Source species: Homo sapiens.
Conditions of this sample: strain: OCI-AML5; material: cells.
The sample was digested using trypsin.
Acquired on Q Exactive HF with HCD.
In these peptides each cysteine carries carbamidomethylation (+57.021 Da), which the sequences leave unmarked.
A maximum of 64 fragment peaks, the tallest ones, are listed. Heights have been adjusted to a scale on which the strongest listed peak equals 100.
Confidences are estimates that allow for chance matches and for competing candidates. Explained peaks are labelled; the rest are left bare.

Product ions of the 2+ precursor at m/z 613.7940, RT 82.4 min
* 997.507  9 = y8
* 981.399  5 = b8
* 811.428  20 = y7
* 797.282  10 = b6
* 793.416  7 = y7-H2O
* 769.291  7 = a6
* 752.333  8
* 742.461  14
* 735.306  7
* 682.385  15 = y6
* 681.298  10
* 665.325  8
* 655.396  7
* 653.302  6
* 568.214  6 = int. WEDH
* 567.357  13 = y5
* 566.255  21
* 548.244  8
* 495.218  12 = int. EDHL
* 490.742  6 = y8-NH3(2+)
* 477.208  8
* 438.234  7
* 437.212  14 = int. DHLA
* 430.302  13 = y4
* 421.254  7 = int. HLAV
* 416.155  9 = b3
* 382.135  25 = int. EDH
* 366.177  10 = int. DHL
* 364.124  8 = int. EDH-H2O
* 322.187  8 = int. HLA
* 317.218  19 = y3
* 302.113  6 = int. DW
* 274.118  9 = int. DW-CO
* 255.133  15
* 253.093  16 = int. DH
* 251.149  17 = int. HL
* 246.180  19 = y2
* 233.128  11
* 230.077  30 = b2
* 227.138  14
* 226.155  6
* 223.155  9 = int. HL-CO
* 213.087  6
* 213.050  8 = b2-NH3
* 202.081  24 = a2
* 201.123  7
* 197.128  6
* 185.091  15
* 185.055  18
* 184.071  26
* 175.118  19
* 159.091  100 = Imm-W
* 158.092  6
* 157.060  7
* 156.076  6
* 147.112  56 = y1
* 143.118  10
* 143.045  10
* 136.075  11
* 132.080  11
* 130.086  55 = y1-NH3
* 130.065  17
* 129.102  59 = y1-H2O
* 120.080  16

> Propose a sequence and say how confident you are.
{"NDWEDHLAVK": "99%"}